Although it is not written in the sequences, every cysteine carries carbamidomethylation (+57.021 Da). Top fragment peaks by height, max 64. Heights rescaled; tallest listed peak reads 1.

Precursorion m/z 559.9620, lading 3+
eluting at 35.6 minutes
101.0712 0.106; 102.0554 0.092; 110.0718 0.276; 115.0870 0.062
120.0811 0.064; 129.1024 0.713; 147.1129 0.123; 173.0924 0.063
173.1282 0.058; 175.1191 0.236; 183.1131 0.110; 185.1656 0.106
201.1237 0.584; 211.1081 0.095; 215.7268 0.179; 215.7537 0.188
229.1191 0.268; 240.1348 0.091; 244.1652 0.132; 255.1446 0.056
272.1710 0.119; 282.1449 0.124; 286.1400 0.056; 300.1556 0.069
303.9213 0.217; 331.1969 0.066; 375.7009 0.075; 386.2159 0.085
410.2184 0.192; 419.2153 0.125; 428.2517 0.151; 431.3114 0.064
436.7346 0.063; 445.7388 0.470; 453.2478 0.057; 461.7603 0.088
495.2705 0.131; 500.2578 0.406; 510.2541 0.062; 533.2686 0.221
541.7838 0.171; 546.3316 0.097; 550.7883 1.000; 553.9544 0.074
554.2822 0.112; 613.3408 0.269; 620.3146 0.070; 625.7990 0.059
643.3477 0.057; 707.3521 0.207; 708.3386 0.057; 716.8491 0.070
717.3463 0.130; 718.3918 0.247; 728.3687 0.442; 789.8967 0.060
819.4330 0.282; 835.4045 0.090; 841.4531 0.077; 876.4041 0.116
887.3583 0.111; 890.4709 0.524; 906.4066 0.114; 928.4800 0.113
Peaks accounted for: 175.1191 y1, 272.1710 y2, 386.2159 y3, 500.2578 y4, 613.3408 y5, 728.3687 y6, 841.4531 y7, 928.4800 y8, 789.8967 y13 2+, 375.7009 b6 2+, 419.2153 b7 2+, 533.2686 b9 2+, 255.1446 y2-NH3, 716.8491 y12-H2O 2+, 717.3463 y12-NH3 2+, 553.9544 precursor-H2O 3+, 554.2822 precursor-NH3 3+, 101.0712 imm(Q), 102.0554 imm(E), 110.0718 imm(H)
Peptide matches:
#1 VKQHQESLDINNPR - 0.99
Molecular formula: C70H116N24O24
Explained intensity: 29%
Cleavages seen: 9 of 13
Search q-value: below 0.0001
Source protein: unspecific monooxygenase (Cyp2c65, Q148B1)
Taxon: Mus musculus
Measured neutral mass: 1676.864 Da

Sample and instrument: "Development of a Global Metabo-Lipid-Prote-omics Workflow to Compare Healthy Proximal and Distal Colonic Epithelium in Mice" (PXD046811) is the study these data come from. The sample was taken from Mus musculus. Sample details: genotype: wild type; health: healthy. The digesting enzyme was trypsin. The measurements used Q Exactive HF-X as the mass spectrometer and HCD for fragmentation.